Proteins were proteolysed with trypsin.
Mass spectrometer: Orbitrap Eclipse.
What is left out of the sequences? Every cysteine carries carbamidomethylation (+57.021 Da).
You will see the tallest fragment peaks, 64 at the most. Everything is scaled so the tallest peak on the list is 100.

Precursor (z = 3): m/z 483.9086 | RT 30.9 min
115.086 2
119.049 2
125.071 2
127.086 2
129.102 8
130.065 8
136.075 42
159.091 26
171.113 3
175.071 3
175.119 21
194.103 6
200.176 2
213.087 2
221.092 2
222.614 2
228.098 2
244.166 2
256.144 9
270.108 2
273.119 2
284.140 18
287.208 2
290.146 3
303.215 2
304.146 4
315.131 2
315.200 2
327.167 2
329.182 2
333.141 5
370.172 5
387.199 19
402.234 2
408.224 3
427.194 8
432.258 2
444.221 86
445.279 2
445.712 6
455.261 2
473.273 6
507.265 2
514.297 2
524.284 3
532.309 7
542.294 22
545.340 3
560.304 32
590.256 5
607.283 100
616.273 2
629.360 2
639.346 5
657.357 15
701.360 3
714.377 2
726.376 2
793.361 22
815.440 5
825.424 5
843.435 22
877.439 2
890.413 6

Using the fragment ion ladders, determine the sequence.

The precursor is at m/z 483.9086, its charge is 3+, and its neutral mass is 1448.704 Da.

Stepping through the y ions from the C-terminus, beginning from water plus a proton (19.018):
y1 175.119: +156.101 = R
y2 290.146: +115.027 = D
y3 387.199: +97.053 = P
y4 444.221: +57.022 = G
y5 607.283: +163.062 = Y
y6 793.361: +186.078 = W
y7 890.413: +97.052 = P
Remainder from the last y ion to MH+: 559.30 = an unread stretch

b series (read from the N-terminus; start 1.007, a proton):
b 315.200: +314.193 = tentatively K + W, order unknown
b 402.234: +87.034 = S
b 473.273: +71.039 = A
b 560.304: +87.031 = S
b 657.357: +97.053 = P
b 843.435: +186.078 = W

Partial sequence: [314.193 Da]SASPWYGPDR.

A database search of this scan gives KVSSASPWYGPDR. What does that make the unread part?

KVS accounts for the 314.193 gap (calc. 314.195).
Whole peptide: calculated 1448.705 Da, measured 1448.704.

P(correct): 99%
Peak annotations: y(1) = 175.12, y(2) = 290.15, y(3) = 387.20, y(3) 2+ = 194.10, y(4) = 444.22, y(4) 2+ = 222.61, y(5) = 607.28, y(5) 2+ = 304.15, y(6) = 793.36, y(7) = 890.41, y(7) 2+ = 445.71, b(3) = 315.20, b(4) = 402.23, b(5) = 473.27, b(6) = 560.30, b(7) = 657.36, b(7) 2+ = 329.18, b(8) = 843.44, y(2)-NH3 = 273.12, y(3)-NH3 = 370.17, y(4)-NH3 = 427.19, y(5)-NH3 = 590.26, b(5)-H2O = 455.26, b(6)-H2O = 542.29, b(7)-H2O = 639.35, b(8)-H2O = 825.42, a(2) = 200.18, a(3) = 287.21, a(5) = 445.28, a(6) = 532.31, a(7) = 629.36, a(8) = 815.44, int SS = 175.07, int PD = 213.09, int YG = 221.09, int PW-CO = 256.14, int GPD = 270.11, int PW = 284.14, int SSAS = 333.14, imm(Y) = 136.08, imm(W) = 159.09